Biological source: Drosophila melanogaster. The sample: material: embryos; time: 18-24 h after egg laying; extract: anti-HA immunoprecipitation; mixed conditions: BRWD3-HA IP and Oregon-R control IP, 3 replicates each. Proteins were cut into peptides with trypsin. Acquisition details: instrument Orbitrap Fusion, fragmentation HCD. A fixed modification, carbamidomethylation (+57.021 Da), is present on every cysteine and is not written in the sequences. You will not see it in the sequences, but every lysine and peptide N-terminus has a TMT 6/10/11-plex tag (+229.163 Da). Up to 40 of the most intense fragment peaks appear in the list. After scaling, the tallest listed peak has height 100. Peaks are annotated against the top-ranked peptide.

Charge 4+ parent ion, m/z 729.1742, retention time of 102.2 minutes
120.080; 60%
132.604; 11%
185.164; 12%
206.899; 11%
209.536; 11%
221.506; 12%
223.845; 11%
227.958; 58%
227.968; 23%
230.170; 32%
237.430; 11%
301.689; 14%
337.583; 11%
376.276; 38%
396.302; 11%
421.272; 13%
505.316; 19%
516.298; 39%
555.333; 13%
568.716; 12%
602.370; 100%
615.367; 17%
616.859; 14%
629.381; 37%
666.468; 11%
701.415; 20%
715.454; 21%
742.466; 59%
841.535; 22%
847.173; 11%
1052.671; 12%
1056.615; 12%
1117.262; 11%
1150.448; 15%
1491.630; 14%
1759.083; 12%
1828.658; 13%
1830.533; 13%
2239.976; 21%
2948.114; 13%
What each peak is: 602.370 (y3); 120.080 (imm(F)); 742.466 (b5); 516.298 (b3); 376.276 (y1); 629.381 (b4); 230.170 (whole tag); 841.535 (b6); 715.454 (y4); 505.316 (y2); 301.689 (y3²⁺); 1056.615 (b9)
Sequences that fit: {"TGQLIVGGTAGQIVIADFIDLPEK": "highly likely"}
Mods: only the fixed ones
Explained intensity: 52%
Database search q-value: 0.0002
Observed mass: 2912.668 Da
Order not fixed by the main ion series: T1-Q3, G7-T9, A10-D20